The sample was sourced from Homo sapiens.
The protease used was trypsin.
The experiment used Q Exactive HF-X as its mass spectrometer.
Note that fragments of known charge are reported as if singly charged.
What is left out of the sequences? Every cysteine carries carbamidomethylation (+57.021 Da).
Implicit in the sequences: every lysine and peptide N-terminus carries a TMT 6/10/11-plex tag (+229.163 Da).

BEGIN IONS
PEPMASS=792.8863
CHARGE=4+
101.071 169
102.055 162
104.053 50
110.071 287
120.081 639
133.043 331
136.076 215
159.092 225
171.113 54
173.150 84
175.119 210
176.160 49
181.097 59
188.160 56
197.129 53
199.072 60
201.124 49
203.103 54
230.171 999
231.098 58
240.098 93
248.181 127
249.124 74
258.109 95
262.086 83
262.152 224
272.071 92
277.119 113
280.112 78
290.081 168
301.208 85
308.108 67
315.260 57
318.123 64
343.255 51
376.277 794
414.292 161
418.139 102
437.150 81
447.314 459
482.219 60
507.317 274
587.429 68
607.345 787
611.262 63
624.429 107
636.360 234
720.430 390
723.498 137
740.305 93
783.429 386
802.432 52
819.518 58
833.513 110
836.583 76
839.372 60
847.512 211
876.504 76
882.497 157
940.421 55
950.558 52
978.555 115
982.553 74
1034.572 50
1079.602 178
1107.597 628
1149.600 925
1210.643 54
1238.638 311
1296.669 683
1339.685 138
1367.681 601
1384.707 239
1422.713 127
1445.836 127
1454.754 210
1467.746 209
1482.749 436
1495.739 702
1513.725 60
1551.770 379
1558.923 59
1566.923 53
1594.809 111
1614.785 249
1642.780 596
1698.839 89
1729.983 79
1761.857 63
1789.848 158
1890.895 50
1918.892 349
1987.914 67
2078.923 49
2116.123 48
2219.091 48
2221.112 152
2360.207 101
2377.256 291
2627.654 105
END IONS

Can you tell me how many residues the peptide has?
The peptide is 19 residues long.

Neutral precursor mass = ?
3167.516 Da, i.e. (m/z − 1.00728) × 4.

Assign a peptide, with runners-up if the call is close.
CKESADFWCFECEQLLCAK (confidence 99%)

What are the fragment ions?
101.071 imm. Q, 102.055 imm. E, 120.081 imm. F, 133.043 imm. C(cam), 159.092 imm. W, 230.171 tag ion, 376.277 y1, 418.139 CEQ internal, 437.150 CFE internal, 447.314 y2, 607.345 y3, 720.430 y4, 833.513 y5, 876.504 b3, 1034.572 b5, 1149.600 b6, 1296.669 b7, 1454.754 a8, 1482.749 b8, 1614.785 a9, 1642.780 b9, 1761.857 a10, 1789.848 b10, 1890.895 a11, 1918.892 b11, 2078.923 b12

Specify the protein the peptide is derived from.
Protein PML (PML, P29590), residues 132 to 150.